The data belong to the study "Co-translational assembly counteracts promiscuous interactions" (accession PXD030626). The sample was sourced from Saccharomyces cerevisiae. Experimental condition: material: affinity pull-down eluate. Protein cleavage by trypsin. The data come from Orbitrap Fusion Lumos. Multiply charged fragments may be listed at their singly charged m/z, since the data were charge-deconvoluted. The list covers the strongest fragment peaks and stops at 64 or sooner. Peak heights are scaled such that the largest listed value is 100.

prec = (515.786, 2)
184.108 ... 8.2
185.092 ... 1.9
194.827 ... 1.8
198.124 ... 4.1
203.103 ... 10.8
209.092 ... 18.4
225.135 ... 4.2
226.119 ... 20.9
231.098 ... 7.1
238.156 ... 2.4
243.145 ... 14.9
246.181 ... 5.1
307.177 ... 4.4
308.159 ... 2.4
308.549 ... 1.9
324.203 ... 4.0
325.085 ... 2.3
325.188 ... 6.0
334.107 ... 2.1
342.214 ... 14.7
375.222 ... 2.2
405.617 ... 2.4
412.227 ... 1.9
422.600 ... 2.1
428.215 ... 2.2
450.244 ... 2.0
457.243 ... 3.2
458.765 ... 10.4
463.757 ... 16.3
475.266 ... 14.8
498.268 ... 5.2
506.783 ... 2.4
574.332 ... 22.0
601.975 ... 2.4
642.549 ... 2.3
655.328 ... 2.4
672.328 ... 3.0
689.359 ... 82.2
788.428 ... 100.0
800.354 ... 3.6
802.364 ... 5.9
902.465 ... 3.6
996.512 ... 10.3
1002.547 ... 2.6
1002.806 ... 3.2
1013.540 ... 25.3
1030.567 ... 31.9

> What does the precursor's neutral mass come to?
M = (m/z − 1.00728) × 2 = 1029.557 Da.

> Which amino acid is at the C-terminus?
Arginine (R)

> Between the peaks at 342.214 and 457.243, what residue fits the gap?
That is a gap of 115.029, so it matches aspartate (D) (residue mass 115.027).

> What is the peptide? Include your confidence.
NKVDVNVSR
ID confidence: high, 99%

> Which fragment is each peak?
y7+ 788.428 | y6+ 689.359 | precursor+ 1030.567 | y5+ 574.332 | b2-NH3+ 226.119 | b2+ 243.145 | y4+ 475.266 | b3+ 342.214 | y8++ 458.765 | b3-NH3+ 325.188 | b2-H2O+ 225.135 | b3-H2O+ 324.203 | b4+ 457.243 | y6-NH3+ 672.328 | precursor-H2O++ 506.783 | internal-VDVN 428.215

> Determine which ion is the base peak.
m/z 788.428 is due to y7+, that is, the last 7 residues (VDVNVSR), charge 1+.

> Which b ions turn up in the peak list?
b2, b3 and b4.